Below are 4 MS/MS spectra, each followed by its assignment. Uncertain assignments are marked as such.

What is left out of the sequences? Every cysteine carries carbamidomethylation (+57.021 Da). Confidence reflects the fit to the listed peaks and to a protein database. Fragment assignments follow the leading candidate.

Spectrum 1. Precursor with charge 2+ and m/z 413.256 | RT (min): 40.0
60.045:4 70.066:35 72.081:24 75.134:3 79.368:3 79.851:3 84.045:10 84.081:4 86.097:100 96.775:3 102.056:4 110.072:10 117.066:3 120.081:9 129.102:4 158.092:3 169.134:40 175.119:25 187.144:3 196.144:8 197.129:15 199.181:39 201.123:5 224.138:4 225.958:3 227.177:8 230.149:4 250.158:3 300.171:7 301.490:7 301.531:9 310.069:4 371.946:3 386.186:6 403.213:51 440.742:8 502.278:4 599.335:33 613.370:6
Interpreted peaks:
y1	175.119
y3	403.213
y4	502.278
y5	599.335
y5^2+	300.171
b2	227.177
y1-NH3	158.092
y3-NH3	386.186
a2	199.181
PV-CO internal	169.134
PV internal	197.129
imm P	70.066
imm V	72.081
imm L/I	86.097
Top hit: ILPVPMR - 0.95
Modifications: none | Elemental formula: C38H68N10O8S | Matched intensity: 75% | Backbone bonds with an ion: 4 of 6 | Organism: Streptomyces peucetius | Observed mass: 824.497 Da

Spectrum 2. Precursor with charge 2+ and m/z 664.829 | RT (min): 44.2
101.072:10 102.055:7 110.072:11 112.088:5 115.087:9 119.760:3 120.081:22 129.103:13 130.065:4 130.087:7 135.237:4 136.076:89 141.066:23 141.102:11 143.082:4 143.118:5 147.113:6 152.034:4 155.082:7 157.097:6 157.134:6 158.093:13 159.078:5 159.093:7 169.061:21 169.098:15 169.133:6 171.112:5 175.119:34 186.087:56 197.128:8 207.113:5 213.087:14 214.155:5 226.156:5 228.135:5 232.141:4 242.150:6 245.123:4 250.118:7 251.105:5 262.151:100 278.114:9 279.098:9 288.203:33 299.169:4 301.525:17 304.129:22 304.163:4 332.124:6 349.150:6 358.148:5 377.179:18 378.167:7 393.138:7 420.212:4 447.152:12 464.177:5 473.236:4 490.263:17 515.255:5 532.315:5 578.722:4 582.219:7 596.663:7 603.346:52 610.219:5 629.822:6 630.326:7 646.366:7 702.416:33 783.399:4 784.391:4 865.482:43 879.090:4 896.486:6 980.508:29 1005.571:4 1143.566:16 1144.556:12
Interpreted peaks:
y1	175.119
y2	262.151
y3	377.179
y4	490.263
y5	603.346
y6	702.416
y7	865.482
y8	980.508
y9	1143.566
b2	186.087
b3	349.150
b4	464.177
y2-NH3	245.123
y4-NH3	473.236
b2-NH3	169.061
b3-NH3	332.124
b4-NH3	447.152
b5-NH3	610.219
a2	158.093
NY-CO internal	250.118
YD-CO internal	251.105
NY internal	278.114
YD internal	279.098
DYV internal	378.167
NYD internal	393.138
imm R-NH3	112.088
imm Y	136.076
Top hit: ANYDYVLIDSR - 0.99
Modifications: none | Elemental formula: C59H89N15O20 | Matched intensity: 59% | Backbone bonds with an ion: 9 of 10 | Organism: Streptomyces peucetius | Observed mass: 1327.643 Da

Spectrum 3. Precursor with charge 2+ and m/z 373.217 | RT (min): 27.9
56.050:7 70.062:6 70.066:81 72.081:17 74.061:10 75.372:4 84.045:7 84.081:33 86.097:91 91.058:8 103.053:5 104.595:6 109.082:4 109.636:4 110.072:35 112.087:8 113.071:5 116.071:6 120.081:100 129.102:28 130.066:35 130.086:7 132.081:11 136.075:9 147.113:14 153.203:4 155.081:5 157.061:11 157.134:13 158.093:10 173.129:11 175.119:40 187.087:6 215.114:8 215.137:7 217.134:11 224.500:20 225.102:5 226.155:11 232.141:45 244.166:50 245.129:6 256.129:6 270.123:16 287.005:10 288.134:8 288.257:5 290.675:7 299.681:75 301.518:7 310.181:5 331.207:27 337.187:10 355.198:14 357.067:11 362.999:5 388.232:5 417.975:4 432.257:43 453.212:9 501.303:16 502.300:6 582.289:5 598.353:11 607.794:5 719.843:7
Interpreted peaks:
y1	147.113
y2	244.166
y5	501.303
y6	598.353
y6^2+	299.681
b2	245.129
y1-H2O	129.102
y1-NH3	130.086
y2-H2O	226.155
y6-H2O^2+	290.675
a2	217.134
PGT internal	256.129
PGTV internal	355.198
imm P	70.066
imm V	72.081
imm T	74.061
imm K-NH3	84.081
imm F	120.081
Top hit: FPGTVPK - 0.75
Observed mass: 744.419 Da

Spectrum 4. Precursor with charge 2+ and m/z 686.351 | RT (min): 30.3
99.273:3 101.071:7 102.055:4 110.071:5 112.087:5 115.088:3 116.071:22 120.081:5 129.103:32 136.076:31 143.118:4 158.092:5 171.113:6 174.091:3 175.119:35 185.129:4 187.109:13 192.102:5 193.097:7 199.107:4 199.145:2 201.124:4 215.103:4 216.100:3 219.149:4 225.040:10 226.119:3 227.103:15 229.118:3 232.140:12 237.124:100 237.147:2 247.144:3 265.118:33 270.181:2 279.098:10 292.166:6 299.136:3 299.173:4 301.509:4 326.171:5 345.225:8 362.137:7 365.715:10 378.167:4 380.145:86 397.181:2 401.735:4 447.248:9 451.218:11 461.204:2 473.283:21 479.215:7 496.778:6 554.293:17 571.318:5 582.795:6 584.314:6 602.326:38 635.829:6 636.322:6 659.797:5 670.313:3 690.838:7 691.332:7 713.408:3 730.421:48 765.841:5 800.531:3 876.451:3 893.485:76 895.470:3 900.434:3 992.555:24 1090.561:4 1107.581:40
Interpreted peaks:
y1	175.119
y2	232.140
y3	345.225
y4	473.283
y5	602.326
y6	730.421
y6^2+	365.715
y7	893.485
y7^2+	447.248
y8	992.555
y8^2+	496.778
y9	1107.581
y9^2+	554.293
y10^2+	635.829
b2	265.118
b3	380.145
b4	479.215
y1-NH3	158.092
y5-H2O	584.314
y7-NH3	876.451
y9-NH3	1090.561
b3-H2O	362.137
b4-H2O	461.204
a2	237.124
a4	451.218
LG-CO internal	143.118
LG internal	171.113
DV-CO internal	187.109
DV internal	215.103
YD internal	279.098
YK internal	292.166
QLG internal	299.173
YDV internal	378.167
imm Q	101.071
imm E	102.055
imm R-NH3	112.087
imm Y	136.076
Top hit: TYDVYKEQLGR - 0.99
Modifications: none | Elemental formula: C61H94N16O20 | Matched intensity: 77% | Backbone bonds with an ion: 10 of 10 | Organism: Streptomyces peucetius | Observed mass: 1370.687 Da

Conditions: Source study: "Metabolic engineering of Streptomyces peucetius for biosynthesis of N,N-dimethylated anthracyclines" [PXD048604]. The sample was prepared from Streptomyces peucetius subsp. caesius. Digestion of the proteins employed trypsin. Mass spectrometer: Q Exactive HF. Fragmentation method: HCD.